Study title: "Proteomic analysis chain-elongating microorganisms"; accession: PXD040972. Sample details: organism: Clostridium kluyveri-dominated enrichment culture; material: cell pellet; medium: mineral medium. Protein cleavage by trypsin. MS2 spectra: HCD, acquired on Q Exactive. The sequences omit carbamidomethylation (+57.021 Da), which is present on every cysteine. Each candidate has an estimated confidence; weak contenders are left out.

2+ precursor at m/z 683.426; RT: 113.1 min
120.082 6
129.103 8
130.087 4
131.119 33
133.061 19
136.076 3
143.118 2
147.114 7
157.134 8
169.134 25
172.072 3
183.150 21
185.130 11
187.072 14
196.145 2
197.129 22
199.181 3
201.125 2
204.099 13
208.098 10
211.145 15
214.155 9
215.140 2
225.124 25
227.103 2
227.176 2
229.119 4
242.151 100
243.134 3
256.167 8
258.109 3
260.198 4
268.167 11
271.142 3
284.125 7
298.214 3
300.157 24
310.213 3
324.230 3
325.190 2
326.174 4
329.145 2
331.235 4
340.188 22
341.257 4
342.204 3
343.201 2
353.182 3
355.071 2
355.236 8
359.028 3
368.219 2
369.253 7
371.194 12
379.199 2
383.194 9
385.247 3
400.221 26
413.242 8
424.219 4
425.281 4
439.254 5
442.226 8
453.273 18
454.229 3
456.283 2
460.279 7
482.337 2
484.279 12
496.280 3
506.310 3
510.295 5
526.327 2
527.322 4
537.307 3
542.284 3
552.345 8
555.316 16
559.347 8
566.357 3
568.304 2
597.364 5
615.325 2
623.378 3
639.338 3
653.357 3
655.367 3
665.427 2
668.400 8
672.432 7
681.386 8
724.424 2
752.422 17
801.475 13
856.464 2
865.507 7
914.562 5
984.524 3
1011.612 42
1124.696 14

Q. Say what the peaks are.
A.
147.114	y1
260.198	y2
331.235	y3
460.279	y4
559.347	y5
672.432	y6
801.475	y7
914.562	y8
1011.612	y9
506.310	y9++
1124.696	y10
242.151	b2
355.236	b3
129.103	y1-H2O
130.087	y1-NH3
225.124	b2-NH3
214.155	a2
300.157	int(VEA)
324.230	int(LPI)
340.188	int(PIE)
342.204	int(EIV)
413.242	int(IVEA)
453.273	int(LPIE)
552.345	int(PIEIV)
681.386	int(PIEIVE)

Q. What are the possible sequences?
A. LQLPIEIVEAIK
Confidence in the match: 0.90

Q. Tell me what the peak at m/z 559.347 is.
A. Assignment for m/z 559.347: y5, i.e. the last 5 residues (VEAIK), charge 1+.

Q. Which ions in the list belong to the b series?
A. b2 and b3.